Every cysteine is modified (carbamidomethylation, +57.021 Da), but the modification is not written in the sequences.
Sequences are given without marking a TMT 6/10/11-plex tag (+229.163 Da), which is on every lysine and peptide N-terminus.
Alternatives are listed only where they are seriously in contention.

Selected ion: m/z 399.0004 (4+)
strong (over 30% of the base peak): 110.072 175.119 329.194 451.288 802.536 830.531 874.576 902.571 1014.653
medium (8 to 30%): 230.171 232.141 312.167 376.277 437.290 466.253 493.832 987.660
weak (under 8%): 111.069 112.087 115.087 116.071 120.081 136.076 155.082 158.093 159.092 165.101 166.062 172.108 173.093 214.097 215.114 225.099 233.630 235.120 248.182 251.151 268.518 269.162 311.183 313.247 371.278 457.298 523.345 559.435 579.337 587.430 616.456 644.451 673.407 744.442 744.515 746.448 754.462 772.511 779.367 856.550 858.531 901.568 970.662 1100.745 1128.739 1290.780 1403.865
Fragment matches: 175.119: y1 | 232.141: y2 | 329.194: y3 | 165.101: y3^2+ | 466.253: y4 | 233.630: y4^2+ | 579.337: y5 | 587.430: b1 | 644.451: b2 | 830.531: b3 | 901.568: b4 | 451.288: b4^2+ | 1014.653: b5 | 158.093: y1-17 | 215.114: y2-17 | 311.183: y3-18 | 312.167: y3-17 | 559.435: a1 | 616.456: a2 | 802.536: a3 | 155.082: internal PG | 235.120: internal HP | 251.151: internal LH | 110.072: imm H | 112.087: imm R-17 | 159.092: imm W | 230.171: cleaved tag
ID: KGWALLHPGR
Reliability: 99%
Calculated mass: 1591.9717 Da
Intensity explained: 68%
Cleavages seen: 9 of 9
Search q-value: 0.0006
From protein: Multifunctional procollagen lysine hydroxylase and glycosyltransferase LH3 (PLOD3, O60568)
Location: 705-714
Order not fixed by the main ion series: none

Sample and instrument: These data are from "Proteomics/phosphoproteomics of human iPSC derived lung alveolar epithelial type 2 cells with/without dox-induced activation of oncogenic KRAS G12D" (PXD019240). Derived from Homo sapiens. Experimental condition: strain: iPSC line with NKX2-1 GFP and SFTPC tdTomato reporters; material: iPSC-derived alveolar epithelial type 2 cells; genotype: doxycycline-inducible KRAS G12D in AAVS1; extract: whole proteome; tmt mix: doxycycline vs vehicle. Cleavage enzyme: trypsin. Instrument used: Q Exactive HF-X. Multiply charged fragments may be listed at their singly charged m/z, since the data were charge-deconvoluted.